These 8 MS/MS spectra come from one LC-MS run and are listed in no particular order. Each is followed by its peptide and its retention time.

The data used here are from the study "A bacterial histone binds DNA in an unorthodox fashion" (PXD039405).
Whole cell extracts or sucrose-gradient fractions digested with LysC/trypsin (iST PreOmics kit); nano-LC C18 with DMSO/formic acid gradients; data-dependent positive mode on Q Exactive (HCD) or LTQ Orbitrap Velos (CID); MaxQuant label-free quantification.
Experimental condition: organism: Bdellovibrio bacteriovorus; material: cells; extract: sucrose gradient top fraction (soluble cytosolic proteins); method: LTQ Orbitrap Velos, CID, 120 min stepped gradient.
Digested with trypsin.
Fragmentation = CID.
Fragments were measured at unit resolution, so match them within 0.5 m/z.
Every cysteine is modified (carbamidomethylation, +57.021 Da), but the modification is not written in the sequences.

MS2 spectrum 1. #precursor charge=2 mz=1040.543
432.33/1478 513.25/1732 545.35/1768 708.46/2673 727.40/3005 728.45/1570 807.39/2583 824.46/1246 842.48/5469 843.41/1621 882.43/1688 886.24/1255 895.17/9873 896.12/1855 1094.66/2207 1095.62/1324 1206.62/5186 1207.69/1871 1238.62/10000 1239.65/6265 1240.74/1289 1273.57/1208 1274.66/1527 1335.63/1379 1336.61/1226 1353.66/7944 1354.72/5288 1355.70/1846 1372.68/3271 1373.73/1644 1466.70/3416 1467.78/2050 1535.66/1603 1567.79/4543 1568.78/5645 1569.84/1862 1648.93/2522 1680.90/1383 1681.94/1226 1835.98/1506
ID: KGDVITLDGSTGEVYLGEVK 99%
Matched peaks:
| m/z | ion |
|---|---|
| 432.33 | y4 |
| 513.25 | b5 |
| 545.35 | y5 |
| 708.46 | y6 |
| 727.40 | b7 |
| 728.45 | b7 isotope |
| 807.39 | y7 |
| 824.46 | b8-H2O |
| 842.48 | b8 |
| 843.41 | b8 isotope |
| 882.43 | b9-NH3 |
| 1094.66 | y10 |
| 1095.62 | y10 isotope |
| 1238.62 | y12 |
| 1239.65 | y12 isotope |
| 1273.57 | b13 |
| 1335.63 | y13-H2O |
| 1353.66 | y13 |
| 1354.72 | y13 isotope |
| 1372.68 | b14 |
| 1373.73 | b14 isotope |
| 1466.70 | y14 |
| 1467.78 | y14 isotope |
| 1535.66 | b15 |
| 1567.79 | y15 |
| 1648.93 | b16 |
| 1680.90 | y16 |
| 1681.94 | y16 isotope |
RT (min): 112.5

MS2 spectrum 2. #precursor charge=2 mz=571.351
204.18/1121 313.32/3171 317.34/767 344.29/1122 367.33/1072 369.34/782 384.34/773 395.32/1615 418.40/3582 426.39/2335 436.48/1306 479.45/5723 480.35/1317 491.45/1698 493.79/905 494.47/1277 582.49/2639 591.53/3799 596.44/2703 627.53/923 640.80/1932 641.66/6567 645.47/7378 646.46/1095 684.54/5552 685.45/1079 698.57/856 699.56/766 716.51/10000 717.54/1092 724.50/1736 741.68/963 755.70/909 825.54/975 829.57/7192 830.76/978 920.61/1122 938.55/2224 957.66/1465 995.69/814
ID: ALQIAVQTLGK 99%
Matched peaks:
| m/z | ion |
|---|---|
| 204.18 | y2 |
| 313.32 | b3 |
| 317.34 | y3 |
| 418.40 | y4 |
| 426.39 | b4 |
| 479.45 | y9^2+ |
| 596.44 | b6 |
| 627.53 | y6-H2O |
| 645.47 | y6 |
| 646.46 | y6 isotope |
| 698.57 | y7-H2O |
| 716.51 | y7 |
| 717.54 | y7 isotope |
| 724.50 | b7 |
| 825.54 | b8 |
| 829.57 | y8 |
| 830.76 | y8 isotope |
| 920.61 | b9-H2O |
| 938.55 | b9 |
| 957.66 | y9 |
| 995.69 | b10 |
RT (min): 93.1

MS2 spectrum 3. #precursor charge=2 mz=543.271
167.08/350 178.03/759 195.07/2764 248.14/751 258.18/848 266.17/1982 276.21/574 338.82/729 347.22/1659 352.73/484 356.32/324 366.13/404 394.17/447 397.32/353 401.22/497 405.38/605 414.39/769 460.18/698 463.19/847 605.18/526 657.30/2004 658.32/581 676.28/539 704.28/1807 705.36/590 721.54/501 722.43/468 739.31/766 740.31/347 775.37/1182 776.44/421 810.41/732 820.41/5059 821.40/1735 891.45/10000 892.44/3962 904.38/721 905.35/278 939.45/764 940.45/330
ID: GHAYNPVAEK 99%
Matched peaks:
| m/z | ion |
|---|---|
| 167.08 | a2 |
| 178.03 | b2-NH3 |
| 195.07 | b2 |
| 248.14 | b3-H2O |
| 258.18 | y2-H2O |
| 266.17 | b3 |
| 276.21 | y2 |
| 347.22 | y3 |
| 401.22 | a4 |
| 657.30 | y6 |
| 658.32 | y6 isotope |
| 739.31 | b7 |
| 740.31 | b7 isotope |
| 810.41 | b8 |
| 820.41 | y7 |
| 821.40 | y7 isotope |
| 891.45 | y8 |
| 892.44 | y8 isotope |
| 939.45 | b9 |
| 940.45 | b9 isotope |
RT (min): 32.3

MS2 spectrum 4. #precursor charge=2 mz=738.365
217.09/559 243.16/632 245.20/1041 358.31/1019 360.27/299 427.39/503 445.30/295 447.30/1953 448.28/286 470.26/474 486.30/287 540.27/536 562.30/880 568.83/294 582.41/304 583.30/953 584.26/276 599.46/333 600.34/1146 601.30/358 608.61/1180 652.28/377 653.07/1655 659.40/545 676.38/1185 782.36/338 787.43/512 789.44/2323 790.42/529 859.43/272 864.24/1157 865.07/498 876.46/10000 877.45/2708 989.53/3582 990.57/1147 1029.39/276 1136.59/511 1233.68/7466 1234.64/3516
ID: NGAPFISINDSGGAR 99%
Matched peaks:
| m/z | ion |
|---|---|
| 243.16 | b3 |
| 360.27 | y4 |
| 447.30 | y5 |
| 448.28 | y5 isotope |
| 470.26 | b5-NH3 |
| 486.30 | y10-H2O^2+ |
| 562.30 | y6 |
| 568.83 | y11^2+ |
| 582.41 | b6-H2O |
| 583.30 | b6-NH3 |
| 584.26 | b6-NH3 isotope |
| 600.34 | b6 |
| 601.30 | b6 isotope |
| 608.61 | y12-H2O^2+ |
| 653.07 | y13^2+ |
| 676.38 | y7 |
| 782.36 | b8-H2O |
| 789.44 | y8 |
| 790.42 | y8 isotope |
| 859.43 | y9-NH3 |
| 876.46 | y9 |
| 877.45 | y9 isotope |
| 989.53 | y10 |
| 990.57 | y10 isotope |
| 1136.59 | y11 |
| 1233.68 | y12 |
| 1234.64 | y12 isotope |
RT (min): 91.9

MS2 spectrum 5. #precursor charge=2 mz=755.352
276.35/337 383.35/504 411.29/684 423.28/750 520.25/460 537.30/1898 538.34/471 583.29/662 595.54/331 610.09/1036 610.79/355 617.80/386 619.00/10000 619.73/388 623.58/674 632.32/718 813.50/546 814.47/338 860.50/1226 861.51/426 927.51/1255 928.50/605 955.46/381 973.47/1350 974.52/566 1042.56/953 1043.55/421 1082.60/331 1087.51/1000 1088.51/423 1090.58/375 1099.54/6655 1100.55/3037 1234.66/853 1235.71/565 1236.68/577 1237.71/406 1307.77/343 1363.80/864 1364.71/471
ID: TTAHGDNYINFEK 99%
Matched peaks:
| m/z | ion |
|---|---|
| 276.35 | y2 |
| 383.35 | a4 |
| 411.29 | b4 |
| 423.28 | y3 |
| 520.25 | y4-NH3 |
| 537.30 | y4 |
| 538.34 | y4 isotope |
| 583.29 | b6 |
| 610.09 | y10-H2O^2+ |
| 617.80 | b11^2+ |
| 619.00 | y10^2+ |
| 632.32 | y5-H2O |
| 813.50 | y6 |
| 814.47 | y6 isotope |
| 860.50 | b8 |
| 861.51 | b8 isotope |
| 927.51 | y7 |
| 928.50 | y7 isotope |
| 955.46 | b9-H2O |
| 973.47 | b9 |
| 974.52 | b9 isotope |
| 1042.56 | y8 |
| 1043.55 | y8 isotope |
| 1082.60 | y9-NH3 |
| 1087.51 | b10 |
| 1088.51 | b10 isotope |
| 1099.54 | y9 |
| 1100.55 | y9 isotope |
| 1234.66 | b11 |
| 1235.71 | b11 isotope |
| 1236.68 | y10 |
| 1237.71 | y10 isotope |
| 1307.77 | y11 |
| 1363.80 | b12 |
| 1364.71 | b12 isotope |
RT (min): 60.9

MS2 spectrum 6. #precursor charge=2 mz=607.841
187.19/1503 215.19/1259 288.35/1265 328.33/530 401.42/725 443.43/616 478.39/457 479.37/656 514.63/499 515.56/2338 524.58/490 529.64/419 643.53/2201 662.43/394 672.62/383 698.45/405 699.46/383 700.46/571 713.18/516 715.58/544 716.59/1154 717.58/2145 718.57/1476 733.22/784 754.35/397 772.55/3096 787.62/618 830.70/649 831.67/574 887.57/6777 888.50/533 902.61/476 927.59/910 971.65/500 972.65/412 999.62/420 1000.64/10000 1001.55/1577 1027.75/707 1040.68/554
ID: TLLDEQNILR 99%
Matched peaks:
| m/z | ion |
|---|---|
| 187.19 | a2 |
| 215.19 | b2 |
| 288.35 | y2 |
| 328.33 | b3 |
| 401.42 | y3 |
| 443.43 | b4 |
| 515.56 | y4 |
| 643.53 | y5 |
| 700.46 | b6 |
| 772.55 | y6 |
| 887.57 | y7 |
| 888.50 | y7 isotope |
| 927.59 | b8 |
| 1000.64 | y8 |
| 1001.55 | y8 isotope |
| 1040.68 | b9 |
RT (min): 108.2

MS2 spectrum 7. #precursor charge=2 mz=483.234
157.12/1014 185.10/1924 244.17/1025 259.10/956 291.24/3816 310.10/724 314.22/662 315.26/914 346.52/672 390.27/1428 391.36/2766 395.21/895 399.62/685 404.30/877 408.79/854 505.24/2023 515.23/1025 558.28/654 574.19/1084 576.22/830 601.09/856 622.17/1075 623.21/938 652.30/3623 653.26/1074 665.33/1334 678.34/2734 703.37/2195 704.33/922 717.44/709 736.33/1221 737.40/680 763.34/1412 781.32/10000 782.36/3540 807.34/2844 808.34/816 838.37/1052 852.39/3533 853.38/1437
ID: LAEM(ox)DVSGK 99%
Matched peaks:
| m/z | ion |
|---|---|
| 157.12 | a2 |
| 185.10 | b2 |
| 291.24 | y3 |
| 314.22 | b3 |
| 390.27 | y4 |
| 391.36 | y7^2+ |
| 505.24 | y5 |
| 558.28 | b5-H2O |
| 576.22 | b5 |
| 652.30 | y6 |
| 653.26 | y6 isotope |
| 763.34 | y7-H2O |
| 781.32 | y7 |
| 782.36 | y7 isotope |
| 852.39 | y8 |
| 853.38 | y8 isotope |
RT (min): 34.4

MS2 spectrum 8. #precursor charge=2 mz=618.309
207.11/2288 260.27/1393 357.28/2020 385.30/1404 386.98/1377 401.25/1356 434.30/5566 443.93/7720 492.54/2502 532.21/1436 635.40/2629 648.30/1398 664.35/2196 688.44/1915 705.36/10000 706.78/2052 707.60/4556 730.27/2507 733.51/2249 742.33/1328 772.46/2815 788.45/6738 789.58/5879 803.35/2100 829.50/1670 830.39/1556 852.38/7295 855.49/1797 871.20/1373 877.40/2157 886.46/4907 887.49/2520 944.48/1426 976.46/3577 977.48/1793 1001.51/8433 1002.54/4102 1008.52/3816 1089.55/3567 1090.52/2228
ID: SFDGGHEFVLK 99%
Matched peaks:
| m/z | ion |
|---|---|
| 207.11 | a2 |
| 260.27 | y2 |
| 386.98 | y6^2+ |
| 443.93 | y8^2+ |
| 635.40 | y5 |
| 730.27 | b7 |
| 772.46 | y6 |
| 829.50 | y7 |
| 877.40 | b8 |
| 886.46 | y8 |
| 887.49 | y8 isotope |
| 976.46 | b9 |
| 977.48 | b9 isotope |
| 1001.51 | y9 |
| 1002.54 | y9 isotope |
| 1089.55 | b10 |
| 1090.52 | b10 isotope |
RT (min): 78.1